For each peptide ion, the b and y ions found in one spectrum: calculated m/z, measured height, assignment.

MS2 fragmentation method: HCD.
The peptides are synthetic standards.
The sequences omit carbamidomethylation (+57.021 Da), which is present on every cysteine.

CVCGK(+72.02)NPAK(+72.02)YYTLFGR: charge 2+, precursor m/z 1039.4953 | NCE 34
    175.119[23] [y1+]
    232.140[18] [y2+]
    379.209[17] [y3+]
    492.293[11] [y4+]
    593.341[16] [y5+]
    756.404[20] [y6+]
    791.317[9] [b6+]
    919.467[38] [y7+]
    1119.583[21] [y8+]
    1190.620[9] [y9+]
    1287.673[100] [y10+]
    1401.716[38] [y11+]
    1601.832[6] [y12+]
    1658.854[15] [y13+]

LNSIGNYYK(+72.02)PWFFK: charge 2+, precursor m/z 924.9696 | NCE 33
    147.113[14] [y1+]
    228.134[43] [b2+]
    294.181[22] [y2+]
    315.166[38] [b3+]
    441.250[27] [y3+]
    544.284[15] [y7++]
    627.329[8] [y4+]
    724.382[100] [y5+]
    924.498[19] [y6+]
    1087.561[12] [y7+]
    1250.625[4] [y8+]
    1364.667[3] [y9+]
    1421.689[11] [y10+]

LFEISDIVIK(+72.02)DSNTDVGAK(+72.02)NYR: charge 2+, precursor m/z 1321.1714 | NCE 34
    175.119[42] [y1+]
    261.160[64] [b2+]
    338.182[12] [y2+]
    390.202[100] [b3+]
    452.225[17] [y3+]
    503.286[22] [b4+]
    652.341[23] [y4+]
    705.345[53] [b6+]
    723.378[14] [y5+]
    780.400[70] [y6+]
    818.429[20] [b7+]
    879.468[75] [y7+]
    917.498[21] [b8+]
    994.495[22] [y8+]
    1095.543[17] [y9+]
    1095.562[17] [b19++]
    1209.586[20] [y10+]
    1296.618[77] [y11+]
    1411.645[85] [y12+]
    1611.761[75] [y13+]
    1724.845[50] [y14+]
    1823.913[41] [y15+]

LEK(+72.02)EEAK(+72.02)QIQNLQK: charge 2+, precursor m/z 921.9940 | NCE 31
    147.113[35] [y1+]
    243.134[20] [b2+]
    275.171[20] [y2+]
    388.255[45] [y3+]
    443.250[100] [b3+]
    502.298[82] [y4+]
    572.293[22] [b4+]
    607.319[2] [b9++]
    630.357[93] [y5+]
    701.335[12] [b5+]
    743.441[84] [y6+]
    772.372[21] [b6+]
    800.931[7] [y12++]
    871.500[85] [y7+]
    972.488[24] [b7+]
    1071.616[56] [y8+]
    1142.653[70] [y9+]
    1271.695[54] [y10+]
    1400.738[42] [y11+]
    1568.817[7] [b12+]
    1600.854[13] [y12+]

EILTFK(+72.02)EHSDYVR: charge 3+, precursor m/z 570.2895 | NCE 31
    175.119[64] [y1+]
    243.134[36] [b2+]
    274.187[11] [y2+]
    356.218[11] [b3+]
    388.688[5] [y6++]
    437.251[36] [y3+]
    453.209[11] [y7++]
    457.266[5] [b4+]
    553.267[100] [y8++]
    626.801[91] [y9++]
    639.310[21] [y5+]
    677.325[90] [y10++]
    718.341[6] [b11++]
    733.867[41] [y11++]
    776.369[44] [y6+]
    905.411[52] [y7+]
    1105.527[24] [y8+]
    1252.596[6] [y9+]

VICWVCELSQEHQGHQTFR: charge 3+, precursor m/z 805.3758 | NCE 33
    175.119[28] [y1+]
    213.160[32] [b2+]
    322.187[6] [y2+]
    373.190[38] [b3+]
    373.191[38] [y6++]
    423.235[14] [y3+]
    551.294[19] [y4+]
    559.270[7] [b4+]
    634.300[7] [y10++]
    677.816[21] [y11++]
    688.353[13] [y5+]
    734.358[23] [y12++]
    745.374[40] [y6+]
    798.879[20] [y13++]
    873.433[44] [y7+]
    878.895[100] [y14++]
    928.429[77] [y15++]
    1010.492[41] [y8+]
    1021.469[39] [y16++]
    1101.484[46] [y17++]
    1139.534[25] [y9+]
    1267.593[13] [y10+]
    1354.625[38] [y11+]
    1467.709[11] [y12+]
    1596.751[10] [y13+]
    1756.782[11] [y14+]

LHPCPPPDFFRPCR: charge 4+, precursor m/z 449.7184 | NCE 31
    175.119[11] [y1+]
    251.150[13] [b2+]
    254.620[4] [b4++]
    303.147[8] [b5++]
    348.203[3] [b3+]
    351.673[2] [b6++]
    365.512[1] [y8+++]
    368.190[3] [y5++]
    397.862[1] [y9+++]
    432.202[16] [y3+]
    441.724[31] [y6++]
    499.237[9] [y7++]
    508.234[26] [b4+]
    515.908[1] [y12+++]
    531.247[1] [b9++]
    541.252[1] [b13+++]
    547.764[100] [y8++]
    596.290[27] [y9++]
    605.286[19] [b5+]
    644.816[9] [y10++]
    1094.520[4] [y8+]

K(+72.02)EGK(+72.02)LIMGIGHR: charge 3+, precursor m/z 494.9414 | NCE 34
    156.593[1] [y2++]
    175.119[32] [y1+]
    185.103[2] [y3++]
    241.645[3] [y4++]
    270.156[5] [y5++]
    294.155[5] [b4++]
    312.178[5] [y2+]
    330.166[19] [b2+]
    335.676[6] [y6++]
    350.697[2] [b5++]
    369.199[36] [y3+]
    387.187[21] [b3+]
    482.283[13] [y4+]
    501.270[2] [b8++]
    539.305[100] [y5+]
    577.329[3] [y10++]
    587.304[54] [b4+]
    670.345[99] [y6+]
    700.388[31] [b5+]
    783.429[17] [y7+]
    813.472[6] [b6+]
    896.513[6] [y8+]
    944.512[18] [b7+]
    1001.534[2] [b8+]

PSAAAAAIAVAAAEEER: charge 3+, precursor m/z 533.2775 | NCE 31
    175.119[100] [y1+]
    185.092[9] [b2+]
    256.129[6] [b3+]
    304.162[13] [y2+]
    327.166[23] [b4+]
    398.203[4] [b5+]
    433.204[7] [y3+]
    469.241[42] [b6+]
    529.777[4] [y10++]
    540.278[48] [b7+]
    562.247[27] [y4+]
    633.284[58] [y5+]
    653.362[47] [b8+]
    704.321[82] [y6+]
    707.370[4] [y15++]
    724.399[49] [b9+]
    775.358[72] [y7+]
    823.467[1] [b10+]
    874.427[18] [y8+]
    945.464[1] [y9+]